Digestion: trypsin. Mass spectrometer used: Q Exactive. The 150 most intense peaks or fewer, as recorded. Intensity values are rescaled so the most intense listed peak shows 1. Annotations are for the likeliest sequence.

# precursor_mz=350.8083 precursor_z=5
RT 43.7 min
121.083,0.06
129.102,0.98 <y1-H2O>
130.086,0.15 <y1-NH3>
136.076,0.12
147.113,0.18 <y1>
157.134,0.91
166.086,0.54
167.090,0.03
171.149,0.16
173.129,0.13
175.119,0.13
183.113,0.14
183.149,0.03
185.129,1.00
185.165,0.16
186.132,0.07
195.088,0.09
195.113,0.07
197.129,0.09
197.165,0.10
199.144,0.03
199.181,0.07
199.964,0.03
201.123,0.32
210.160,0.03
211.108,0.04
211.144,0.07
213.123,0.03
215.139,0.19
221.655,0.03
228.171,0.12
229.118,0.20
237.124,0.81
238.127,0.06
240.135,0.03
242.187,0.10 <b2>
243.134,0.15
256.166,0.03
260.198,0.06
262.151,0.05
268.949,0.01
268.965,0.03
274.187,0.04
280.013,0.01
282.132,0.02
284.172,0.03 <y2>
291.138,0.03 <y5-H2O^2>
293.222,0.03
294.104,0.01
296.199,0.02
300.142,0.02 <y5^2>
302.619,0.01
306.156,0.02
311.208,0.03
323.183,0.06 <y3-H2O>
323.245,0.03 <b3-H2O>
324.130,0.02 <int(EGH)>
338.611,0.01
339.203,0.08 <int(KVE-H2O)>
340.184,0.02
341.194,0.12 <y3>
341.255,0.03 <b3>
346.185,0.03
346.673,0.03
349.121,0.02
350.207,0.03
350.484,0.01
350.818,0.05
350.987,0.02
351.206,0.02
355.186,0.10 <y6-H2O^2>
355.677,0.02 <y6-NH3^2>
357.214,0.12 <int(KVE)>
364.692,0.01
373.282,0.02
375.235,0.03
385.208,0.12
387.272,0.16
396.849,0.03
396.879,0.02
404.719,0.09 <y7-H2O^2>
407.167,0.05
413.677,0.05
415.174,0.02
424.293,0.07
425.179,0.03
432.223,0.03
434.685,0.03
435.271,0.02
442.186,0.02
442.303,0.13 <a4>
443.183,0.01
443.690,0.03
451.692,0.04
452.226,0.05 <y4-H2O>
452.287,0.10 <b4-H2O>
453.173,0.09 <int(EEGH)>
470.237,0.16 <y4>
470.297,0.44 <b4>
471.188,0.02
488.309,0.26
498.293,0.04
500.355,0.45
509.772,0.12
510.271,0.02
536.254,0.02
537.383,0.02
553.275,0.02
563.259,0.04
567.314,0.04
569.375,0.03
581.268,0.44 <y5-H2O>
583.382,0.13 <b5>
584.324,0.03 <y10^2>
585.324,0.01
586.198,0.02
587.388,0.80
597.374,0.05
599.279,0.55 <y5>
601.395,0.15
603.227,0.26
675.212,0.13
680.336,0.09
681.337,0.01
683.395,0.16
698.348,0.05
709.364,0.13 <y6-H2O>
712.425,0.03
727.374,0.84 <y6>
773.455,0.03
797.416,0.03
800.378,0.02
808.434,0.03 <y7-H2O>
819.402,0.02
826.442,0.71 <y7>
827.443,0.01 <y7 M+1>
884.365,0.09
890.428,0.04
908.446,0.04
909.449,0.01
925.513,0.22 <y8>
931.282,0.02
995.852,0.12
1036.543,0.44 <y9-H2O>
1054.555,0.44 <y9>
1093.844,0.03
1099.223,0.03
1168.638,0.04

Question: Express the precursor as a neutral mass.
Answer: M = (m/z − 1.00728) × 5 = 1749.005 Da.

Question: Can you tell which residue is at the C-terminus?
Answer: K, lysine.

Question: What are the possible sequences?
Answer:
1. LKVEILEVVKEEGHK, 99%

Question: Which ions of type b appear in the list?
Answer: b2, b3, b4 and b5.